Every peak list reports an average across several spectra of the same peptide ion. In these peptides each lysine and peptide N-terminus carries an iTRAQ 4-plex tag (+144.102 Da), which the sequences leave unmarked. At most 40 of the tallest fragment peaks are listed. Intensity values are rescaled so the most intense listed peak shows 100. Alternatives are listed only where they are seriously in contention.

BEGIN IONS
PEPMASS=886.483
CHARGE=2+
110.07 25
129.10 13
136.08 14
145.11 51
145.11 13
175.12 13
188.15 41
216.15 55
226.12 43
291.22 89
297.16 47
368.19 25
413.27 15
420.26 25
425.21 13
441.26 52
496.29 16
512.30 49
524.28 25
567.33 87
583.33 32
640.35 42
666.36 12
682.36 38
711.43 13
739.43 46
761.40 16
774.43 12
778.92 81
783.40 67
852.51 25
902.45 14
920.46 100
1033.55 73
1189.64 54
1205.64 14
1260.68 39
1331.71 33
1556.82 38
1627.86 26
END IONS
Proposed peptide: APQAAGVIHTDFEK, 0.99
Modified residues: only the fixed ones
Calculated mass: 1770.9508 Da
Stretches of unproven order: P2-Q3
Identified fragments: y1 291.22; y2 420.26; y3 567.33; y4 682.36; y5 783.40; y6 920.46; y7 1033.55; y9 1189.64; y10 1260.68; y11 1331.71; y11^2 666.36; y13 1556.82; y13^2 778.92; b1 216.15; b3 441.26; b4 512.30; b5 583.33; b6 640.35; b7 739.43; b8 852.51; b11 1205.64; y6-H2O 902.45; a1 188.15; a3 413.27; a7 711.43; int(PQ) 226.12; int(PQA) 297.16; int(PQAA) 368.19; int(PQAAG) 425.21; int(PQAAGV) 524.28; immonium H 110.07; intact tag 145.11

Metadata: The sample material stems from Plasmodium falciparum. How were the ions fragmented? By HCD.